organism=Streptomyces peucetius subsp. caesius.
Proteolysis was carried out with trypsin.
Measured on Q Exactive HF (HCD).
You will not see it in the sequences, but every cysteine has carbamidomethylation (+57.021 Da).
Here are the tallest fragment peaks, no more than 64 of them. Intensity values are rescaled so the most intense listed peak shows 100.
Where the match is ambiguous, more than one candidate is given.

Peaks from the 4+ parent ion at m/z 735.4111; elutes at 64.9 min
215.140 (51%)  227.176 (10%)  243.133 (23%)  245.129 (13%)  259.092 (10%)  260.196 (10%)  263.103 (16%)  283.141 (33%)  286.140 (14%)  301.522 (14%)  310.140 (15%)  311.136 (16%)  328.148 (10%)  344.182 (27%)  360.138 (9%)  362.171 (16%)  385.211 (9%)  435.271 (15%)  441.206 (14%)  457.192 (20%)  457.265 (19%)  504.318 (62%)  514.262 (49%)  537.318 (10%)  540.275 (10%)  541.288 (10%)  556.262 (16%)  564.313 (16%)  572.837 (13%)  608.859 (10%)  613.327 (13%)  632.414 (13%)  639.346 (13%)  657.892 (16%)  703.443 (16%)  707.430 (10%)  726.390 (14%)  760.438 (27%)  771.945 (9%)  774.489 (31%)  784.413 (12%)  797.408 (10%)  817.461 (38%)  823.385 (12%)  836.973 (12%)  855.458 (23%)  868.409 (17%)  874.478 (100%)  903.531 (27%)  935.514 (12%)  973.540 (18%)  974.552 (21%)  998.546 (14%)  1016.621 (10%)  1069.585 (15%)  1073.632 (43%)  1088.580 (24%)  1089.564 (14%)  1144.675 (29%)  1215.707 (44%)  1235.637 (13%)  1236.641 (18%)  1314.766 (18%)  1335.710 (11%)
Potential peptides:
#1 TIELVKGGAEAPTEEVVAAGLEAAKPFIK - 99%
Theoretical neutral mass: 2937.6063 Da
Error: +3.1 ppm
Matched intensity: 45%
Backbone bonds with an ion: 18 of 28
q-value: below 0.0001
From protein: Polyribonucleotide nucleotidyltransferase (pnp, A0ABY6IDH1)
Explained peaks:
| m/z | ion |
|---|---|
| 504.318 | y4 |
| 215.140 | b2 |
| 1215.707 | y12 |
| 1073.632 | y10 |
| 774.489 | y7 |
| 1144.675 | y11 |
| 344.182 | b3 |
| 903.531 | y8 |
| 457.192 | PTEE internal |
| 457.265 | b4 |
| 1314.766 | y13 |
| 657.892 | y13(2+) |
| 556.262 | PTEEV internal |
| 703.443 | y6 |
| 1069.585 | b11 |
| 310.140 | PTE-18 internal |
| 998.546 | b10 |
| 632.414 | y5 |
| 572.837 | y11(2+) |
| 935.514 | y18(2+) |
| 260.196 | y2 |
| 537.318 | y10(2+) |
| 1016.621 | y9 |
| 707.430 | y14(2+) |
| 328.148 | PTE internal |
| 360.138 | TEE internal |
| 771.945 | y15(2+) |